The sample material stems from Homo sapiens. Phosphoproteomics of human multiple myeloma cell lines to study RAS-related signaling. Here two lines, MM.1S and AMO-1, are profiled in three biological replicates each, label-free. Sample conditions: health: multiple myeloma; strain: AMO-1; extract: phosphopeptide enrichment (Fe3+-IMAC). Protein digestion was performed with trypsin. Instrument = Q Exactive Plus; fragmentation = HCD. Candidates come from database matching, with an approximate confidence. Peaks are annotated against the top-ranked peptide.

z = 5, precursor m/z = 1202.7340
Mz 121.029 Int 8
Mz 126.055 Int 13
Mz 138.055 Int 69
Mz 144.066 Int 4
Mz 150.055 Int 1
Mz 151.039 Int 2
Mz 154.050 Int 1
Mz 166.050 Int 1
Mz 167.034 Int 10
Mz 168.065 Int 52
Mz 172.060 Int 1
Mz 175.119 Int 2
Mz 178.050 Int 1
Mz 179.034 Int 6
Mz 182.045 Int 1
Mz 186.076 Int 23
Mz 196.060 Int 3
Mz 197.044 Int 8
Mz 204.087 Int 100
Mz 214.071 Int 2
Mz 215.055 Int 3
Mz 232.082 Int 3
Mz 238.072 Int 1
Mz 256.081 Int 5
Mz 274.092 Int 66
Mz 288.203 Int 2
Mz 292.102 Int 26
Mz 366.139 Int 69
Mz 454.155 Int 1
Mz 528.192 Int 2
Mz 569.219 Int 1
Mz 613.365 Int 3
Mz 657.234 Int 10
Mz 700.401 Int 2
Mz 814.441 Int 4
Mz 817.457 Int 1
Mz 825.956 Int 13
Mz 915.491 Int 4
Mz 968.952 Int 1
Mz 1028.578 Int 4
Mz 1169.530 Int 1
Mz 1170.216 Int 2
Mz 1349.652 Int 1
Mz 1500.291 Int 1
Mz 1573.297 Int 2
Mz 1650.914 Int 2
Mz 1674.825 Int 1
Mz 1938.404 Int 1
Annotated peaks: 175.119 (y1 +R), 288.203 (y2 +L), 613.365 (y5 +PVE), 700.401 (y6 +S), 814.441 (y7 +N), 915.491 (y8 +T), 1028.578 (y9 +L), 1650.914 (y15), 825.956 (y15^2), 817.457 (y15-NH3^2), 138.055 (HexNAc fragment), 144.066 (HexNAc fragment), 168.065 (HexNAc-2H2O), 186.076 (HexNAc-H2O), 204.087 (HexNAc), 274.092 (NeuAc-H2O), 292.102 (NeuAc), 366.139 (HexHexNAc), 528.192 (Hex2HexNAc), 657.234 (HexHexNAcNeuAc), 1500.291 (Y1^2), 1573.297 (Y1+Fuc^2)
Candidate peptides:
1. RSNYTPITNVPPEVTVLTNSPVELR plus an N-glycan near 3211 Da; its composition is open, taking the precursor as the M+2 isotope peak (0.90)
Precursor neutral mass: 6008.634 Da